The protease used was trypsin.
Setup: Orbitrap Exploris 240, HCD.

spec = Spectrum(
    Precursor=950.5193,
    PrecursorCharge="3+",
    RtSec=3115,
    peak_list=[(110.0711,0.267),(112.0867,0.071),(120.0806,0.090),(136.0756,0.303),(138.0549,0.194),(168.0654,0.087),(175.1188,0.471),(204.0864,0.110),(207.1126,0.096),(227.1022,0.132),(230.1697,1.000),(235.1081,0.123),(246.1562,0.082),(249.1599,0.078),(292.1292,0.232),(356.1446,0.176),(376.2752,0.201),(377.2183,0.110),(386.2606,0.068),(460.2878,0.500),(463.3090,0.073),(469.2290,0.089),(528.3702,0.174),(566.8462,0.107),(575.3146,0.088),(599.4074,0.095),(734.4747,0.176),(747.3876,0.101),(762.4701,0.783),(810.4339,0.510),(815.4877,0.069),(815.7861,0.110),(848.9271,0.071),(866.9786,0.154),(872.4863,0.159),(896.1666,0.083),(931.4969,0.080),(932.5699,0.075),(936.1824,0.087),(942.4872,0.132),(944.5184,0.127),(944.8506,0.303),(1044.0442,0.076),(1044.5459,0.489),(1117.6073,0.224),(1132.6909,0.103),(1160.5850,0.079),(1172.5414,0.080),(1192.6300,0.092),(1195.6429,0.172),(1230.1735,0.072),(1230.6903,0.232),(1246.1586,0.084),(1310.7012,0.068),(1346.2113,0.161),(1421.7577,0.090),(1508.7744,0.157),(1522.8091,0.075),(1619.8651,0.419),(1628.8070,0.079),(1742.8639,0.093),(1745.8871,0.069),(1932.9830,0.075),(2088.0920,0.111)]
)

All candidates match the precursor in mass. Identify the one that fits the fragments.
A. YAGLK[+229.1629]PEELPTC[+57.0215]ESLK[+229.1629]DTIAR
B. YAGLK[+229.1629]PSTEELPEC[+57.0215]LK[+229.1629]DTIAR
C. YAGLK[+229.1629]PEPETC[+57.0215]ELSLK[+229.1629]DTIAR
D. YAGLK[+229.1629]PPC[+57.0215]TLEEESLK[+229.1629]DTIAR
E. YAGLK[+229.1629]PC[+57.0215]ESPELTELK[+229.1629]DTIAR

Choice A, YAGLK[+229.1629]PEELPTC[+57.0215]ESLK[+229.1629]DTIAR. Tally of matched b and y ions: 22 for A, 12 for B, 15 for C, 14 for D and 12 for E.

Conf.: confident, 99%
Marked peaks:
* 175.1188 = y(1)+
* 246.1562 = y(2)+
* 460.2878 = y(4)+
* 575.3146 = y(5)+
* 932.5699 = y(6)+
* 1132.6909 = y(8)+
* 566.8462 = y(8)++
* 1421.7577 = y(10)+
* 1522.8091 = y(11)+
* 1619.8651 = y(12)+
* 810.4339 = y(12)++
* 866.9786 = y(13)++
* 931.4969 = y(14)++
* 2088.0920 = y(16)+
* 1044.5459 = y(16)++
* 872.4863 = y(19)+++
* 896.1666 = y(20)+++
* 235.1081 = b(2)+
* 292.1292 = b(3)+
* 762.4701 = b(5)+
* 1117.6073 = b(8)+
* 1230.6903 = b(9)+
* 1195.6429 = b(17)++
* 1246.1586 = b(18)++
* 207.1126 = a(2)+
* 734.4747 = a(5)+
* 944.5184 = precursor-H2O+++
* 944.8506 = precursor-NH3+++
* 227.1022 = int. PE
* 356.1446 = int. PEE
* 469.2290 = int. PEEL
* 528.3702 = int. GLK[+229.1629]
* 599.4074 = int. AGLK[+229.1629]
* 112.0867 = immonium R-NH3
* 136.0756 = immonium Y
* 230.1697 = cleaved tag